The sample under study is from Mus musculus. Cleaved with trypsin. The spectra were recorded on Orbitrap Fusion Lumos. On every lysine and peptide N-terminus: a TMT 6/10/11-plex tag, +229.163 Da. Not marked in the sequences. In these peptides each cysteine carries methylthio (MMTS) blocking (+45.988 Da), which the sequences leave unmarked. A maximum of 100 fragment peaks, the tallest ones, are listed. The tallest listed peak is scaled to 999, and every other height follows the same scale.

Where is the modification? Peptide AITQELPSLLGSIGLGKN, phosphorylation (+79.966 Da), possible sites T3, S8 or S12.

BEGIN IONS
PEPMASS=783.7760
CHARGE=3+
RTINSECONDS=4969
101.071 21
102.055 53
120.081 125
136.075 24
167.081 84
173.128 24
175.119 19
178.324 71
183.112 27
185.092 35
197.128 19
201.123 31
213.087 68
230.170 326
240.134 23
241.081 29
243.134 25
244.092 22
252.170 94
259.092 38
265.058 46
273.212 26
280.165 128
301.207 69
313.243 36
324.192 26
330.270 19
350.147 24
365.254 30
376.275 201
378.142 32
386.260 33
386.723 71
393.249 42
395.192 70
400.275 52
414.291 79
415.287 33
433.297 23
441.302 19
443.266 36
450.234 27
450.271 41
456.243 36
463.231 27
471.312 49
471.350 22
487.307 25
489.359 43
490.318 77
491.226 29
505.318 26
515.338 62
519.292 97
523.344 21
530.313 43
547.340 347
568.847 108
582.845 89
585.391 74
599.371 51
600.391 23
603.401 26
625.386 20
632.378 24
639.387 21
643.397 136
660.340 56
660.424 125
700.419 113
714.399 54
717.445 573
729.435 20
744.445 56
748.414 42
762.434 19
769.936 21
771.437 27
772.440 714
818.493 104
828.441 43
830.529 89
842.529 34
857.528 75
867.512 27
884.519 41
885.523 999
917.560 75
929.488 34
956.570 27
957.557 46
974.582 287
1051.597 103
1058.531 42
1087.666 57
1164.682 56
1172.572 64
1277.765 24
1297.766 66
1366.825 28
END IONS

There is a fit between y7 at 917.560, y8 at 974.582 and y9 at 1087.666 and S8, and none between y7 at 917.560, y8 at 974.582 and y9 at 1087.666 and S12. b3 at 515.338, b5 at 772.440 and b6 at 885.523 will fit S8 but will not fit T3. site: S8 | peptide: AITQELPS(ph)LLGSIGLGKN.

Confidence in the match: almost certain
Assigned peaks: imm Q = 101.071; imm E = 102.055; SI-CO internal = 173.128; SI-H2O internal = 183.112; SI internal = 201.123; whole tag = 230.170; EL internal = 243.134; PS(ph) internal = 265.058; a1 = 273.212; b1 = 301.207; LPS(ph) internal = 378.142; b2 = 414.291; GK internal = 415.287; y2 = 490.318; LPS(ph)L internal = 491.226; b3 = 515.338; y3-NH3 = 530.313; y3 = 547.340; GLGK internal = 585.391; b4-H2O = 625.386; b4 = 643.397; y4 = 660.424; y5-NH3 = 700.419; y5 = 717.445; a5 = 744.445; b5 = 772.440; y6 = 830.529; a6 = 857.528; b6-H2O = 867.512; b6 = 885.523; y7 = 917.560; y8-H2O = 956.570; y8-NH3 = 957.557; y8 = 974.582; b8-H3PO4 = 1051.597; y9 = 1087.666; b9-H3PO4 = 1164.682; b10-H3PO4 = 1277.765; y12-H3PO4 = 1366.825